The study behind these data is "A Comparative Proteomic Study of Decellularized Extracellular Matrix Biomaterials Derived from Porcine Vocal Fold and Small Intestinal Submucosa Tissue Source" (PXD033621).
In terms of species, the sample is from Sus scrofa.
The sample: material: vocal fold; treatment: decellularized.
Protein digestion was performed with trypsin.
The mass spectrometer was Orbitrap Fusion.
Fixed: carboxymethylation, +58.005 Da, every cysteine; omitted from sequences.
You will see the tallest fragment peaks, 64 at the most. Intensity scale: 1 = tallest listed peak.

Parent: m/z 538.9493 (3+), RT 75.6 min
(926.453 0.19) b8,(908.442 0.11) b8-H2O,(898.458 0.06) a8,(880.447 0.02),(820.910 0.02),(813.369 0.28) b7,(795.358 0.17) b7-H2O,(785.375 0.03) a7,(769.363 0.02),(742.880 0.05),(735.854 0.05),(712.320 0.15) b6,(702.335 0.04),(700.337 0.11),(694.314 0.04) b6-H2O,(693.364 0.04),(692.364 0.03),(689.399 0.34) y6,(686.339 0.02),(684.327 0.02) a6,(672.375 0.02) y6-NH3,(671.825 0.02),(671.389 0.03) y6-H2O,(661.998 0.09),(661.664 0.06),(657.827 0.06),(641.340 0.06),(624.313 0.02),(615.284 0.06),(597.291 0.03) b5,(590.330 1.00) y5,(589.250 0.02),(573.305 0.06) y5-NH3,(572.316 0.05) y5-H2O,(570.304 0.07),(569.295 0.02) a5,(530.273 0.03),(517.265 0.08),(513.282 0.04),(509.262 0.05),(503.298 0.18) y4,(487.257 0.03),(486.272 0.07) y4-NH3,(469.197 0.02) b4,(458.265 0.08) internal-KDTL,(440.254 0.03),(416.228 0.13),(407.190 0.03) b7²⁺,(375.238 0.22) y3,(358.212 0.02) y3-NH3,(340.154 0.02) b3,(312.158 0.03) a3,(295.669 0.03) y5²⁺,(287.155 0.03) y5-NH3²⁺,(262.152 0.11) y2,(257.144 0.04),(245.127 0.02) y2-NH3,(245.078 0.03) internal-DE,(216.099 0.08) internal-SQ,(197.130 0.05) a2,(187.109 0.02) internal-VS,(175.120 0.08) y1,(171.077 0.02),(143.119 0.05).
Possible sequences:
1. (pyro)-QLDEKDTLVSQLSR	very high
Molecular formula: C68H115N19O26
Monoisotopic mass: 1613.8261 Da
Matched intensity: 73%
Backbone bonds with an ion: 11 of 13
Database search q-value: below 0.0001
Measured neutral mass: 1613.826 Da
Order taken from the database: Q1-D3